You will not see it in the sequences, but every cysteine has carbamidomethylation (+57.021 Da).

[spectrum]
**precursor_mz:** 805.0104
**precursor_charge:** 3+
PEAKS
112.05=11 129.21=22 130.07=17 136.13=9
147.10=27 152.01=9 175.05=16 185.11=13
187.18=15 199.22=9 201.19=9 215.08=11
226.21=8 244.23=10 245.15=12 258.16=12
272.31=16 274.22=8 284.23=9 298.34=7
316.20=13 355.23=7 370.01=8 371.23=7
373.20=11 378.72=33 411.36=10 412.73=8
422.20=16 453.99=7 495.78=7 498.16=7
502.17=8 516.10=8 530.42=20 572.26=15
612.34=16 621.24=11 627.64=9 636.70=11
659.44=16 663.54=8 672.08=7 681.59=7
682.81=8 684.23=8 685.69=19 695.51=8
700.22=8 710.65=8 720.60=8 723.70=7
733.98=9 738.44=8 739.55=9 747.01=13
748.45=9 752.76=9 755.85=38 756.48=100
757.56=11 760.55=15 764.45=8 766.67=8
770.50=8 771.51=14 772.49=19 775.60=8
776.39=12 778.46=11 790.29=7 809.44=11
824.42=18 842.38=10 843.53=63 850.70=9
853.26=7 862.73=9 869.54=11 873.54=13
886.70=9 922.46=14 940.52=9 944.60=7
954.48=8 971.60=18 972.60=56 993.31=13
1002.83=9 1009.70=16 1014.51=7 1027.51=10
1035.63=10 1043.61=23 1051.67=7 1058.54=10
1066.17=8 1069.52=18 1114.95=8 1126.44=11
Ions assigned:
y2	274.22
y6++	378.72
y4	530.42
b11++	621.24
y5	659.44
y6-H2O	738.44
y6	756.48
y6 13C	757.56
b7-H3PO4 or y20+++	771.51
prec-H3PO4+++	772.49
y7	843.53
b8-H2O	922.46
b8	940.52
y8-H2O	954.48
b9-H3PO4	971.60
y8	972.60
y9	1043.61
b9	1069.52
b10	1126.44
Ranking:
- TLRES[Phospho]DSAEGDEAESPEQQVR 0.80
- TLRESDS[Phospho]AEGDEAESPEQQVR 0.15
Positional isomers that this scan does not fully resolve.
Organism: Homo sapiens
Neutral mass: 2412.009 Da

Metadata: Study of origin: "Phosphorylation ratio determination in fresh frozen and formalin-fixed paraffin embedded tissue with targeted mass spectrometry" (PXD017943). Organism(s): Homo sapiens. Experimental condition: material: formalin-fixed paraffin-embedded brain tissue; clinical group: glioblastoma multiforme. Acquisition was done on Orbitrap Fusion Lumos. Fragments were measured at unit resolution, so match them within 0.5 m/z.